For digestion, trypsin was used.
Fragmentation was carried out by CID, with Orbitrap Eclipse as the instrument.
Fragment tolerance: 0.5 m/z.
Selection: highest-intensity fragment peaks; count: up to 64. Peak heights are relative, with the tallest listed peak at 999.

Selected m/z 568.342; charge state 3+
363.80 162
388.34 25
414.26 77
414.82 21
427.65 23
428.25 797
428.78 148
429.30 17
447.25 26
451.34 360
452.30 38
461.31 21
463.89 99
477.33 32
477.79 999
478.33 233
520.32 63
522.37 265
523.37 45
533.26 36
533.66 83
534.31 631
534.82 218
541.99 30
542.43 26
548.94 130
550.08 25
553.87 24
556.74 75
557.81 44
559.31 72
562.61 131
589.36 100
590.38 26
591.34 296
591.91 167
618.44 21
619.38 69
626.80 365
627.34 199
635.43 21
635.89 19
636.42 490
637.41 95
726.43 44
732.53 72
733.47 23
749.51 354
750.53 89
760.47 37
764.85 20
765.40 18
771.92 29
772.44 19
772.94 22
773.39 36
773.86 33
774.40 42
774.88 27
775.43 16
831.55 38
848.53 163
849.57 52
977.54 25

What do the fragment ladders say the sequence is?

Precursor (3+) at m/z 568.342: neutral mass 1702.004 Da.

y series, read from the C-terminus, beginning at water plus a proton (19.018):
y1 451.34: +432.32 = K(+304.21)
y2 522.37: +71.03 = A
y3 636.42: +114.05 = N
y4 749.51: +113.09 = L/I
y5 848.53: +99.02 = V
y6 977.54: +129.01 = E
Difference between MH+ and the last y ion: 725.47 = an unresolved gap

Here is the b series, read from the N-terminus and starting from a proton (1.007):
b? 461.31: +460.30 = a gap consistent with R, or G + V, after taking off the terminal +304.21
b? 589.36: +128.05 = Q
b? 726.43: +137.07 = H

What the steps support is {460.30}QHEVLNAK[TMTpro]; they leave the rest open. Read L as L or I.

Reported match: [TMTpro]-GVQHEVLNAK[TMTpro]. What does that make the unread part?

[TMTpro]-GV accounts for the 460.30 gap (calc. 460.297).
Its calculated mass is 1702.002 Da, and the precursor gives 1702.004.

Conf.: 99%
Peak assignments: 451.34 y(1) +K[TMTpro], 522.37 y(2) +A, 636.42 y(3) +N, 749.51 y(4) +L, 848.53 y(5) +V, 977.54 y(6) +E, 461.31 b(2) +[TMTpro]-GV, 589.36 b(3) +Q, 726.43 b(4) +H, 363.80 b(4)^2+, 428.25 b(5)^2+ +E, 477.79 b(6)^2+ +V, 534.31 b(7)^2+ +L, 591.34 b(8)^2+ +N, 626.80 b(9)^2+ +A, 619.38 y(3)-NH3, 548.94 y(7)-H2O^2+, 562.61 p-H2O^3+, 452.30 y(1) isotope, 523.37 y(2) isotope, 590.38 b(3) isotope, 637.41 y(3) isotope, 750.53 y(4) isotope, 849.57 y(5) isotope